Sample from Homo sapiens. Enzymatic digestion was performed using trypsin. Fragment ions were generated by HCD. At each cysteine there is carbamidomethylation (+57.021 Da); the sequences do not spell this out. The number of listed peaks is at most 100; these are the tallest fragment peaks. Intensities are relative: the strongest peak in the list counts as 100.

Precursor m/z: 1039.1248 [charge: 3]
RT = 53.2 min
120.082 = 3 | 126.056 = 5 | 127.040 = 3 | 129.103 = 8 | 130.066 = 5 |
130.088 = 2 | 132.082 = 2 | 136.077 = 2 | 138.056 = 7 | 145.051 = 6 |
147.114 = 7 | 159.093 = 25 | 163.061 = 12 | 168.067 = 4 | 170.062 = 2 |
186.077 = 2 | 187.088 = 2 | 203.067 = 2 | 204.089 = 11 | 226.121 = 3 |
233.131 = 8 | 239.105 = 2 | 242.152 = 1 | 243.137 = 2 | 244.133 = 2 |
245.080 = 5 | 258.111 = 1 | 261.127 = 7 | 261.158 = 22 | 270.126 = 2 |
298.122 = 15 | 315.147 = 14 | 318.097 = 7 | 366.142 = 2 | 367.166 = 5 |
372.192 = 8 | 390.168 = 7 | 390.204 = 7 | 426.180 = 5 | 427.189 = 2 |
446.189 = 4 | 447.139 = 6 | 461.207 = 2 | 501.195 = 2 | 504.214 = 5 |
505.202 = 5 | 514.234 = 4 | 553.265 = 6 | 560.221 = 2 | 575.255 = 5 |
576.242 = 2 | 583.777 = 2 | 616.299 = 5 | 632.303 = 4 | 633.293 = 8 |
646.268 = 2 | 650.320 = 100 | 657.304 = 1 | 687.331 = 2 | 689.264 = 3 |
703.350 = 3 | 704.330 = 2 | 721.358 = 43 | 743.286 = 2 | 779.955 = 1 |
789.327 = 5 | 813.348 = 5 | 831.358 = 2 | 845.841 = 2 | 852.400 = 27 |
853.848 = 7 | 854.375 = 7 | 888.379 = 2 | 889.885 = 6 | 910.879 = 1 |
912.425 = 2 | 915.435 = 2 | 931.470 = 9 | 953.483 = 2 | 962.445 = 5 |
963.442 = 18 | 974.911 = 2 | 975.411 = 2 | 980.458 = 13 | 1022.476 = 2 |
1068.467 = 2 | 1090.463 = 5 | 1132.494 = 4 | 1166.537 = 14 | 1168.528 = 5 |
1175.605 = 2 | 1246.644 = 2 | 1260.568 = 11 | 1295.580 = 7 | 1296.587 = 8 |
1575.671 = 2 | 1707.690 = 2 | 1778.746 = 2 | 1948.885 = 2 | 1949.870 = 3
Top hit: KEQFGNQVCGLSDDEIEWQMAPYENK (confidence 0.90)
Mods: only the fixed ones
Formula: C134H199N35O47S2
Monoisotopic mass: 3114.3699 Da
Precursor error: -5.6 ppm
Explained intensity: 68%
Taxon: Homo sapiens
Precursor neutral mass: 3114.353 Da
Order taken from the database: K1-V8, C9-E15
Fragment assignments: 147.114 = y(1), 261.158 = y(2), 390.204 = y(3), 553.265 = y(4), 650.320 = y(5), 721.358 = y(6), 852.400 = y(7), 980.458 = y(8), 1166.537 = y(9), 583.777 = y(9)^2+, 1295.580 = y(10), 931.470 = b(8), 854.375 = b(15)^2+, 1949.870 = b(17), 129.103 = y(1)-H2O, 130.088 = y(1)-NH3, 244.133 = y(2)-NH3, 372.192 = y(3)-H2O, 187.088 = y(3)-NH3^2+, 632.303 = y(5)-H2O, 633.293 = y(5)-NH3, 703.350 = y(6)-H2O, 962.445 = y(8)-H2O, 963.442 = y(8)-NH3, 575.255 = y(9)-NH3^2+, 203.067 = int(SD), 233.131 = int(PY-CO), 243.137 = int(EI), 245.080 = int(DE), 258.111 = int(EQ), 261.127 = int(PY), 315.147 = int(WQ), 318.097 = int(SDD), 390.168 = int(PYE), 446.189 = int(WQM), 447.139 = int(SDDE), 461.207 = int(APYE), 504.214 = int(PYEN), 120.082 = immonium F, 136.077 = immonium Y, 159.093 = immonium W, 1296.587 = y(10) isotope